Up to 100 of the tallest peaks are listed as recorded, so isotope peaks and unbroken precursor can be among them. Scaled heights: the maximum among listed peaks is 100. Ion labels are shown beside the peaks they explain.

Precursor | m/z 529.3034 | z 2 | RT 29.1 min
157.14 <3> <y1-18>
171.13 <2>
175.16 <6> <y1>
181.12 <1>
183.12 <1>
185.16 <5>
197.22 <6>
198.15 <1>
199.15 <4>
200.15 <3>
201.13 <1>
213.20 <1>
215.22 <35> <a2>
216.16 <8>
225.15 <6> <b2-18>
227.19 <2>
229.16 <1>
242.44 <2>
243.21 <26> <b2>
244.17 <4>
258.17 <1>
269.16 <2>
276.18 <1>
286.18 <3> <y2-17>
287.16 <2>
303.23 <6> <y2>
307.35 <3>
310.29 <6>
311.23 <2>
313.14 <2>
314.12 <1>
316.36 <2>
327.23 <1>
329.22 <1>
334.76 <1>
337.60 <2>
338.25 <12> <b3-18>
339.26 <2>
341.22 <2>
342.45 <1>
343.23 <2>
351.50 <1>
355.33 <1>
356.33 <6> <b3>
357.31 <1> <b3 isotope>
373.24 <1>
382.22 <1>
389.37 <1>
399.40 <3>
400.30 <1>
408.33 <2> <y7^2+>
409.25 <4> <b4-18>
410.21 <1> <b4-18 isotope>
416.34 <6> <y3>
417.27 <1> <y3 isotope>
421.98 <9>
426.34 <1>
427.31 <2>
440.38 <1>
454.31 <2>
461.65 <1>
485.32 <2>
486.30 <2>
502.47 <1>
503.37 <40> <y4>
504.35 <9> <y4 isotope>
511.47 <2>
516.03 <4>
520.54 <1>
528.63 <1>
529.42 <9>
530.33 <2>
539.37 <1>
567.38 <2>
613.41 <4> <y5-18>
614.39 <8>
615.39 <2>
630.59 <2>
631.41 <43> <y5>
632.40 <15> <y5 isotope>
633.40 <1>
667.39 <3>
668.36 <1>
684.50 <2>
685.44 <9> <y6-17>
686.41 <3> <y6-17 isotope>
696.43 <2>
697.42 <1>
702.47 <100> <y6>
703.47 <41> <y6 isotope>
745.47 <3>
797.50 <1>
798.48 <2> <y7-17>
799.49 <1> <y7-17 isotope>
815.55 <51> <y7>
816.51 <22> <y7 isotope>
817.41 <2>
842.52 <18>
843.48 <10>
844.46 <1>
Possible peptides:
1. ELIAQSIQR - secure
Modifications: none
Calculated mass: 1056.5928 Da
Share of listed intensity explained: 71%
Bonds covered: 7 of 8
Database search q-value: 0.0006
Residues the ladder does not order: E1-L2

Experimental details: The sample: organism: enrichment culture (Acetobacterium wieringae and Comamonas sp.); material: cells; medium: H2/bicarbonate minimal medium; treatment: isoprene; time: 10 days. Proteolysis: trypsin. The mass spectrometer used was Orbitrap Fusion Lumos, with HCD as the fragmentation method. MS2 resolution: low (0.5 m/z tolerance).